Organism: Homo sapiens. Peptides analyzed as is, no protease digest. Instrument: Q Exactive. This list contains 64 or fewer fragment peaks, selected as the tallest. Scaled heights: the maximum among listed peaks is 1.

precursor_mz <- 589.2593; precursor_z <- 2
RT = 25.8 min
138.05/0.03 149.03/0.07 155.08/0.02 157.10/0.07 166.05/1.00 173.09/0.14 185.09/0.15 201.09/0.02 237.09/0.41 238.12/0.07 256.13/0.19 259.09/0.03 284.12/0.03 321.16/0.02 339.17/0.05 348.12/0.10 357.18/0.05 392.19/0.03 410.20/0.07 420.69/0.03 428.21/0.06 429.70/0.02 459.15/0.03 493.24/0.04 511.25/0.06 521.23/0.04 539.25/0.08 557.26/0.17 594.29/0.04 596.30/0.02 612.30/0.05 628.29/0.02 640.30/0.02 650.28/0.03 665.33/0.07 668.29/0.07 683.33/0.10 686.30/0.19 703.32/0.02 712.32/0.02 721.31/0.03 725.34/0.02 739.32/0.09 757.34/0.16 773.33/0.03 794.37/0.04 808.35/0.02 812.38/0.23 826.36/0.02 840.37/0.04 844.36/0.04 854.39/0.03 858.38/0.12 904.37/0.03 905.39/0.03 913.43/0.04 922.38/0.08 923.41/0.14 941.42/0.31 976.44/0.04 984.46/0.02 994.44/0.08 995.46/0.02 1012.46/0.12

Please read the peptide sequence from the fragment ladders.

The precursor sits at m/z 589.2593 with charge 2+, so the neutral mass is 1176.504 Da.

Beginning at water plus a proton (19.018), read the y ions from the C-terminus:
y1 166.05: +147.03 = M(+15.99)
y2 237.09: +71.04 = A
y? 922.38: +685.29 = an open gap
Step from the last y ion to MH+: 255.13 = an open gap

Starting from a proton (1.007), the b series reads from the N-terminus:
b2 185.09: +184.08 = a gap that could be P + S
b3 256.13: +71.04 = A
b5 410.20: +154.07 = a gap that could be G + P
b6 511.25: +101.05 = T
b7 612.30: +101.05 = T
b8 683.33: +71.03 = A
b9 812.38: +129.05 = E
b10 941.42: +129.04 = E
b11 1012.46: +71.04 = A
What remains between the final b ion and the whole peptide (MH+, less water)? 147.04 = M(+15.99)

Result: [184.08]A[154.07]TTAEEAM[Oxidation], incomplete where a mass is shown.

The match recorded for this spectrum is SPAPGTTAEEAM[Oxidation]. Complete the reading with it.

- SP: calculated 184.085, observed 184.08
- PG: calculated 154.074, observed 154.07
Its calculated mass is 1176.497 Da, and the precursor gives 1176.504.

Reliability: 99%
Fragment annotation: 155.08 (internal PG); 157.10 (a_2); 166.05 (y_1); 173.09 (y_2-CH4SO); 185.09 (b_2); 201.09 (internal AE); 237.09 (y_2); 238.12 (b_3-H2O); 256.13 (b_3); 259.09 (internal EE); 348.12 (y_3-H2O); 357.18 (internal PGTT); 392.19 (b_5-H2O); 410.20 (b_5); 428.21 (internal PGTTA); 493.24 (b_6-H2O); 511.25 (b_6); 557.26 (precursor-CH4SO²⁺); 594.29 (b_7-H2O); 612.30 (b_7); 665.33 (b_8-H2O); 683.33 (b_8); 794.37 (b_9-H2O); 812.38 (b_9); 858.38 (y_9-CH4SO); 904.37 (y_9-H2O); 913.43 (a_10); 922.38 (y_9); 923.41 (b_10-H2O); 941.42 (b_10); 984.46 (a_11); 994.44 (b_11-H2O); 1012.46 (b_11)